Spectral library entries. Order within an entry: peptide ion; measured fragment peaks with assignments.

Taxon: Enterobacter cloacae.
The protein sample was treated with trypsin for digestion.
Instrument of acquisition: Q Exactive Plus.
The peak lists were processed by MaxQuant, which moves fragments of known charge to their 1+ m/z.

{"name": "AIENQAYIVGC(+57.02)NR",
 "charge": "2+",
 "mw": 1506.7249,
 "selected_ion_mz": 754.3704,
 "mz_values": [881.429,952.470,506.214,605.283,718.369,157.134,185.129,175.119,730.389,1080.530,159.092,733.424,1194.565,1207.621,1323.619,1505.739,858.438,110.072,226.083,243.110,733.914,354.141,129.103,136.076,556.272,372.152,449.194,425.179,954.459,539.244,711.887,127.087,388.230,712.377,780.397,244.093,625.195,708.233,584.318,314.175],
 "intensity_values": [999,797,675,588,554,443,263,229,206,203,182,170,154,140,136,134,109,105,101,95,93,87,84,82,80,76,68,67,66,64,63,62,60,59,59,59,59,58,55,55],
 "ann": ["y(7)+","y(8)+","y(4)+","y(5)+","y(6)+","a(2)+","b(2)+","y(1)+","","y(9)+","","","y(10)+","","y(11)+","","","","EN-H2O internal","NQ internal","","ENQ-H2O internal","","Y immonium","b(5)+","ENQ internal","y(3)+","","","b(5)-NH3+","","","","","","EN internal","","","","b(3)+"]}
Assignment confidence: secure, 99%

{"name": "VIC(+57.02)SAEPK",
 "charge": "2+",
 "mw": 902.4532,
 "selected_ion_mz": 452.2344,
 "mz_values": [185.165,691.310,86.097,72.082,244.166,531.279,213.160,133.043,175.119,448.151,129.103,804.393,319.108,226.155,84.082,355.198,70.066,157.134,147.113,248.071,444.246,301.097,631.354,588.345,721.318,127.087,274.124,276.167,420.157,381.678,673.293,136.076,430.140,131.118,674.283,373.202,130.087,402.700,288.119,102.056],
 "intensity_values": [999,916,829,629,592,189,163,163,158,144,124,117,107,103,99,86,75,73,72,72,63,57,56,51,48,40,34,32,30,27,26,25,24,22,22,22,21,21,21,19],
 "ann": ["a(2)+","y(6)+","L/I immonium","V immonium","y(2)+","y(5)+","b(2)+","C(cam) immonium","","C(+57.02)SAE internal","y(1)-H2O+","y(7)+","C(+57.02)SA internal","y(2)-H2O+","K-NH3 immonium","y(3)-H2O+","P immonium","","y(1)+","C(+57.02)S internal","y(4)+","C(+57.02)SA-H2O internal","","","","","IC(+57.02) internal","","","","y(6)-H2O+","","","","y(6)-NH3+","","y(1)-NH3+","y(7)++","SAE internal","E immonium"]}
Assignment confidence: secure, 99%

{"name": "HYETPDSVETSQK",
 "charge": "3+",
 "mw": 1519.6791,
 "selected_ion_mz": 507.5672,
 "mz_values": [1013.608,592.296,531.221,812.323,301.130,463.253,513.210,574.284,996.582,110.072,743.300,175.120,830.329,213.088,362.205,778.398,412.163,129.103,147.113,187.108,159.113,282.109,273.137,430.173,691.365,258.145,275.170,420.994,883.396,136.076,301.058,633.332,801.343,893.418,737.400,498.296,216.098,353.183,865.389,130.087],
 "intensity_values": [999,282,213,159,132,131,111,107,100,90,89,83,78,69,65,61,60,59,49,48,48,45,44,43,43,40,36,36,33,31,31,31,28,27,25,25,23,22,22,22],
 "ann": ["","y(5)+","b(4)+","b(7)-H2O+","b(2)+","y(4)+","b(4)-H2O+","y(5)-H2O+","","H immonium","b(6)+","","b(7)+","PD internal","y(3)+","y(7)+","b(3)-H2O+","y(1)-H2O+","y(1)+","SV internal","SV-CO internal","","a(2)+","b(3)+","y(6)+","y(2)-NH3+","y(2)+","","","Y immonium","","","","y(8)+","","","SQ internal","","","y(1)-NH3+"]}
Assignment confidence: secure, 99%